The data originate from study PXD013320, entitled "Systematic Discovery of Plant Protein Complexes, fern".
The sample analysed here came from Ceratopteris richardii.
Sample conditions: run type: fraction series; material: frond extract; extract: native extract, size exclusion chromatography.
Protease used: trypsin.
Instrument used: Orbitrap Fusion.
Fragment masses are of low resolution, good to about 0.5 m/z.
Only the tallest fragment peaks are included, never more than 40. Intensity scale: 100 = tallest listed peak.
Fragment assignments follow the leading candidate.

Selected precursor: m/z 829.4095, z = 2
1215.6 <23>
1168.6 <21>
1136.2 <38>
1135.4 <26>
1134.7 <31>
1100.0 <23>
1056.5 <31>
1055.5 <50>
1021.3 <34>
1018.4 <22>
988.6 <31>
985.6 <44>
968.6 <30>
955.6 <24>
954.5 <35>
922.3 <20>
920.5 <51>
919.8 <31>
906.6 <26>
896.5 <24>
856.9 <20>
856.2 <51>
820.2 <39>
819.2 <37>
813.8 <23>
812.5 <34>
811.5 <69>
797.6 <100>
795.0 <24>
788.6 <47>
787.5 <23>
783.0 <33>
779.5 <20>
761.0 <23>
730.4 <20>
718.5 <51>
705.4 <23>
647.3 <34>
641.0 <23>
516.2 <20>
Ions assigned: 968.6 y10, 1055.5 y11 +S, 1168.6 y12 +L, 730.4 y15++ +M[+15.9949]GS, 820.2 parent-H2O++, 1056.5 y11 M+1
Putative IDs:
1. TPM[+15.9949]GSLSGSLSSFAATK [90%]
Modified residues: oxidation on M3; Error: +0.9 ppm; Backbone bonds with an ion: 4 of 16; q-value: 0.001; Protein match: Acetyl-CoA C-acetyltransferase (KP509_21G051500, A0A8T2SBC1); Protein positions: 22-38; Residues the ladder does not order: T1-P2, M3-S5, G8-K17